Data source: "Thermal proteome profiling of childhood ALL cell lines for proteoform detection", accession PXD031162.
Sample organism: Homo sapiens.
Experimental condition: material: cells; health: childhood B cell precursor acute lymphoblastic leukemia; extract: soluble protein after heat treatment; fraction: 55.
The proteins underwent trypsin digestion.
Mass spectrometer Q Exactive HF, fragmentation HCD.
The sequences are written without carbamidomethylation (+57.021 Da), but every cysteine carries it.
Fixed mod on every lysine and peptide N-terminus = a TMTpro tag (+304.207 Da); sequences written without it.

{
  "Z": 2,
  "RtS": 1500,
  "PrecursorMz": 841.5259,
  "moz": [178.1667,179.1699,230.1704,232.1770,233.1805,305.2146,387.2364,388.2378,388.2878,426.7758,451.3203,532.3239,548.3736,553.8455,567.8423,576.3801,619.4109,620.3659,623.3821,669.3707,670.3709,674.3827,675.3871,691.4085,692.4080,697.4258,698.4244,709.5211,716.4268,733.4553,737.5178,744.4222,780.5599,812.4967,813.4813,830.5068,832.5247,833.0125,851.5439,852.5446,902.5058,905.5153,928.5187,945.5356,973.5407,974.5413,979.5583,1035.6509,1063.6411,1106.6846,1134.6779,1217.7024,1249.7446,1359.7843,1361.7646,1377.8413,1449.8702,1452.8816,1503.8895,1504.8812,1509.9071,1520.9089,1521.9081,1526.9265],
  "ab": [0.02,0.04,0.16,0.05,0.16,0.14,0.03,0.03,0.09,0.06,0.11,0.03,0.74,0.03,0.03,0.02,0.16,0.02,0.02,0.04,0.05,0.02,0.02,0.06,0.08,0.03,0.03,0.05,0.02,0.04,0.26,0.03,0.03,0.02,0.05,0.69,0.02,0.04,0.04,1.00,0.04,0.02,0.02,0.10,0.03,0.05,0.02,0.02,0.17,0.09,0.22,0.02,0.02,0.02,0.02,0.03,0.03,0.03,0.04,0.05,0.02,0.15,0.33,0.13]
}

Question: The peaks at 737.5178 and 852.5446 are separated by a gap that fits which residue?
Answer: The two peaks differ by 115.0268; this matches aspartate (D), residue mass 115.0269.

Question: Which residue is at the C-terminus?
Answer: Lysine, symbol K.

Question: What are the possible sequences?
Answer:
- KDPNAPK: 0.99

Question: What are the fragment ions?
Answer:
451.3203 y1
548.3736 y2
619.4109 y3
733.4553 y4
830.5068 y5
945.5356 y6
737.5178 b1
852.5446 b2
1063.6411 b4
532.3239 b4++
1134.6779 b5
567.8423 b5++
716.4268 y4-NH3
813.4813 y5-NH3
709.5211 a1
1035.6509 a4
1106.6846 a5
832.5247 parent-H2O++
833.0125 parent-NH3++
305.2146 whole tag

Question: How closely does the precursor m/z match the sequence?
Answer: +1.7 ppm, based on a calculated m/z of 841.5245.

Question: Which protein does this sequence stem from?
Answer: High mobility group protein B1 (HMGB1, P09429), residues 90 to 96 (shared; other genes: 5).

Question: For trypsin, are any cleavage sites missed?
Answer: Cleavage did not occur after K1; the total is 1.